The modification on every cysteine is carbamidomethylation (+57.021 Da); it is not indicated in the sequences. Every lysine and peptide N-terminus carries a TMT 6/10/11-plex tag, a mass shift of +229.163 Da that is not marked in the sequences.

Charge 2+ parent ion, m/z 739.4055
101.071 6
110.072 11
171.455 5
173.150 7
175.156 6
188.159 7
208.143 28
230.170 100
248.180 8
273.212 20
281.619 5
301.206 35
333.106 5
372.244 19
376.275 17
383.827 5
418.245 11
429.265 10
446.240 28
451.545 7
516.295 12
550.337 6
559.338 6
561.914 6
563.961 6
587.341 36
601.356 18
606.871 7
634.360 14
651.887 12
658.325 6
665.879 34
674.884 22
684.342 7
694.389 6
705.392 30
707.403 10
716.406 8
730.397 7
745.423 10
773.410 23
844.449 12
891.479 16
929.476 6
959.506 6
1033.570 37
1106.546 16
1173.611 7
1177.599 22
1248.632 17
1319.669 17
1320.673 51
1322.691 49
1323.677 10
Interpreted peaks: [(230.170, "intact tag"), (273.212, "a(1)+"), (301.206, "b(1)+"), (372.244, "b(2)+"), (429.265, "b(3)+"), (446.240, "y(5)++"), (516.295, "b(4)+"), (559.338, "a(5)+"), (587.341, "b(5)+"), (601.356, "b(8)++"), (634.360, "y(3)+"), (665.879, "b(9)++"), (705.392, "y(4)+"), (730.397, "p-H2O++"), (773.410, "b(6)+"), (844.449, "b(7)+"), (891.479, "y(5)+"), (1177.599, "y(9)+")]
Assignment: AAGSAWAKEE (prob. 99%)
Chemical formula: C60[13C]8H106N14[15N]2O20 | Theoretical neutral mass: 1476.7978 Da | Precursor mass error: -0.9 ppm | Explained intensity: 50% | Backbone bonds with an ion: 9 of 9 | From protein: YqaJ viral recombinase domain-containing protein (YQAJDC, A0A8V0Z8F5) | Residues: 361-370 | Protein's organism: Gallus gallus | Precursor neutral mass: 1476.796 Da | Order not fixed by the main ion series: none

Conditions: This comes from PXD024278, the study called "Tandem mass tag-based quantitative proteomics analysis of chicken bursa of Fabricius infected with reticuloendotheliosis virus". The sample was obtained from Gallus gallus. Digestion was done with trypsin. The spectra come from Q Exactive Plus, and fragmentation was by HCD.